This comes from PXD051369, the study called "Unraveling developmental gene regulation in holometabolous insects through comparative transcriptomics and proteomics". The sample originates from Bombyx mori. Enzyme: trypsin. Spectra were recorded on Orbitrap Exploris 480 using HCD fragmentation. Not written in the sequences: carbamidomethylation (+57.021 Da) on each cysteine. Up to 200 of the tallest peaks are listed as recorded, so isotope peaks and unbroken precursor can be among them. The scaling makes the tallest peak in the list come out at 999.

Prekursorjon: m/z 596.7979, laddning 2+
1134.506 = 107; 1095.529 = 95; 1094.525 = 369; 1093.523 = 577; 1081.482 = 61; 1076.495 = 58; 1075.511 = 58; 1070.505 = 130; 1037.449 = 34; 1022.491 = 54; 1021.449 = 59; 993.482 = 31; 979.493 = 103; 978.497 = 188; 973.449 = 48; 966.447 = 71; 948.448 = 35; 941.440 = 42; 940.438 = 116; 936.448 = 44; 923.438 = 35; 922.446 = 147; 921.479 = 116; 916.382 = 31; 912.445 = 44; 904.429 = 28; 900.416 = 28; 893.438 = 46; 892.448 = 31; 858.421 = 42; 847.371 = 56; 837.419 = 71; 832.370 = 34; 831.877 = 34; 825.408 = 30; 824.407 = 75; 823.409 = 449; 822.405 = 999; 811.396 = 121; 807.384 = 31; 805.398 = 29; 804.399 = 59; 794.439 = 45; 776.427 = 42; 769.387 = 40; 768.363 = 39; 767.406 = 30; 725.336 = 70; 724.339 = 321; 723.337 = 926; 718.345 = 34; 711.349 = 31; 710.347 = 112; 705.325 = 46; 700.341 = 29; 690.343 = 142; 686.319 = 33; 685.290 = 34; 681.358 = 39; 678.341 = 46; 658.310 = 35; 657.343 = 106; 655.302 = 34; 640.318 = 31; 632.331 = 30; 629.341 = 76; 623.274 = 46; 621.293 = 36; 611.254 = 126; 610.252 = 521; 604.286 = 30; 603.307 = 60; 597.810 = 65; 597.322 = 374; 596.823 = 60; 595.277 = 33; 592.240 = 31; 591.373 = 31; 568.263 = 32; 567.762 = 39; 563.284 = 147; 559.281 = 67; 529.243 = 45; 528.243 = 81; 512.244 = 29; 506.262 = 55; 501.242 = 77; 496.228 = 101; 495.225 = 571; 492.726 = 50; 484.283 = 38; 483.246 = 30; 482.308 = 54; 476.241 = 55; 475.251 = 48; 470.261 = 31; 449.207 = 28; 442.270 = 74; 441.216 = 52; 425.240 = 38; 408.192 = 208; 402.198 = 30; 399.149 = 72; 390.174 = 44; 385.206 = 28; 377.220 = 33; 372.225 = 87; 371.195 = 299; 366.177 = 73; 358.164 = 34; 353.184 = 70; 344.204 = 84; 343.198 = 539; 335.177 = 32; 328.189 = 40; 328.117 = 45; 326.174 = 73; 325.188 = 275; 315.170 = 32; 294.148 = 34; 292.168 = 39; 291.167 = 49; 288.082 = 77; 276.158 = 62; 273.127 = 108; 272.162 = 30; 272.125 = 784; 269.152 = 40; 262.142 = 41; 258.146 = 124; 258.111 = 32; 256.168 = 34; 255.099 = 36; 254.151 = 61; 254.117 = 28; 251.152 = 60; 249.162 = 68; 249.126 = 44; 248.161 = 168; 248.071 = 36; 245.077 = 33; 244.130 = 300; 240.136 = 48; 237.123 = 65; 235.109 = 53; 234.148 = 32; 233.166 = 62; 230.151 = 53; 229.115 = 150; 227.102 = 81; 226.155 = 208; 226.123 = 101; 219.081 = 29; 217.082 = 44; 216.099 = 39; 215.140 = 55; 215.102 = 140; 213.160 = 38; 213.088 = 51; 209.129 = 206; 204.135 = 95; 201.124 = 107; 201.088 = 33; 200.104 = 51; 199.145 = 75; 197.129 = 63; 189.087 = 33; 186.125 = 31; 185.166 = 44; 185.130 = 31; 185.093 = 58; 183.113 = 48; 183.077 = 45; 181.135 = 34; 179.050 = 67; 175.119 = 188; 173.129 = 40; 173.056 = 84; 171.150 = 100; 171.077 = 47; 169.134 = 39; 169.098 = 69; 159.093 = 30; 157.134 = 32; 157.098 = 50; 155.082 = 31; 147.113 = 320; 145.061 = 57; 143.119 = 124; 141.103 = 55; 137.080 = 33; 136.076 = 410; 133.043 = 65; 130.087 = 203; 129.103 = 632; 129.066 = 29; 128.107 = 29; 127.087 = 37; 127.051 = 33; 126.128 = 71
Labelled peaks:
- y7, 822.41
- y6, 723.34
- b3, 272.13
- y1-H2O, 129.10
- y10, 1093.52
- y4, 495.23
- a4, 343.20
- y5, 610.25
- y7 13C, 823.41
- y10 13C, 1094.53
- y6 13C, 724.34
- y1, 147.11
- a3, 244.13
- b4, 371.20
- y3, 408.19
- y1-NH3, 130.09
- y9, 978.50
- y2, 248.16
- b2, 215.10
- y5 13C, 611.25
- y8, 921.48
- b3 13C, 273.13
- y9 13C, 979.49
- y4 13C, 496.23
- int. VV-CO, 171.15
- y10 13C2, 1095.53
- a4 13C, 344.20
- int. N[Deamidated]G, 173.06
- y7 13C2, 824.41
- int. VV, 199.15
- a5, 442.27
- y6 13C2, 725.34
- b4-H2O, 353.18
- imm. C(cam), 133.04
- y7-H2O, 804.40
- y10-H2O, 1075.51
- y10-NH3, 1076.50
- int. N[Deamidated]G-CO, 145.06
- y2-H2O, 230.15
- int. GV, 157.10
- y6-H2O, 705.33
- int. VL-CO, 185.17
- int. VLD, 328.19
- int. VL, 213.16
- int. SC, 248.07
- b3-NH3, 255.10
- int. GVV, 256.17
- y5-H2O, 592.24
- b5, 470.26
- y7 13C3, 825.41
- y7-H2O 13C, 805.40
- b3-H2O, 254.12
Match: VN[Deamidated]GVVLDSCTK
Match probability: 99%
Mods: deamidation on N2; Elemental formula: C49H85N13O19S; Monoisotopic mass: 1191.5805 Da; Mass error: +0.6 ppm; Bonds covered: 10 of 10; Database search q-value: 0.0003